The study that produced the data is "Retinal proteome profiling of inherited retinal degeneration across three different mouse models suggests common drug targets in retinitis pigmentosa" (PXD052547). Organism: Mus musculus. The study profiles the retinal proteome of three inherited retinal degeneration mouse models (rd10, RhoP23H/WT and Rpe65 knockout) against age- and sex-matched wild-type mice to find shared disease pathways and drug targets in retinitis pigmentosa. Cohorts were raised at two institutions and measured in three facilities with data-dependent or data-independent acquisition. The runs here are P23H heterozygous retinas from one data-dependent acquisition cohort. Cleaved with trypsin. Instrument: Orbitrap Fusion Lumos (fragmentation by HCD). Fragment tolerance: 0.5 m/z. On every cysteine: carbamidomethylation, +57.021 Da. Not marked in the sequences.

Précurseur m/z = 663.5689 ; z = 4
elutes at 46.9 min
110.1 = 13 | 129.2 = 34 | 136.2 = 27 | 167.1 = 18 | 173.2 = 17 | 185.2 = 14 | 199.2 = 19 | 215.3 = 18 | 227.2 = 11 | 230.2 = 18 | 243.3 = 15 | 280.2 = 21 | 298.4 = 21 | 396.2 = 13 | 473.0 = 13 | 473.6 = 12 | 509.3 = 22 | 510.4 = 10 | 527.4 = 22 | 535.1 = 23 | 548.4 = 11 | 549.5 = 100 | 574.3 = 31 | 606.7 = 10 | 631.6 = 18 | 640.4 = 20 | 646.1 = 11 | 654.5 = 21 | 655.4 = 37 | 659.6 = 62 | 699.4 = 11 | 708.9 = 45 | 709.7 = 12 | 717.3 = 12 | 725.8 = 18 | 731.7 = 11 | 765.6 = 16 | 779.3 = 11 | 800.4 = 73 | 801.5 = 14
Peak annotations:
* 535.1 = y4
* 779.3 = y6 +DE
* 640.4 = y10^2
* 708.9 = y11^2 +H
* 473.0 = y11^3
* 765.6 = y12^2 +I
* 548.4 = y13^3 +L
* 717.3 = b6
* 699.4 = b6-H2O
* 110.1 = imm(H)
* 136.2 = imm(Y)
Proposed peptide: KMSIQEYELIHQDKEDESCLR
Reliability: fairly high, 90%
Mods: only the fixed ones | Monoisotopic mass: 2650.2367 Da | Precursor error: +3.7 ppm | Cleavages seen: 7 of 20 | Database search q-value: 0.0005 | Species: Mus musculus | Order not shown by the fragments: K1-E6, Y7-E8, Q12-E15, D16-E17, S18-R21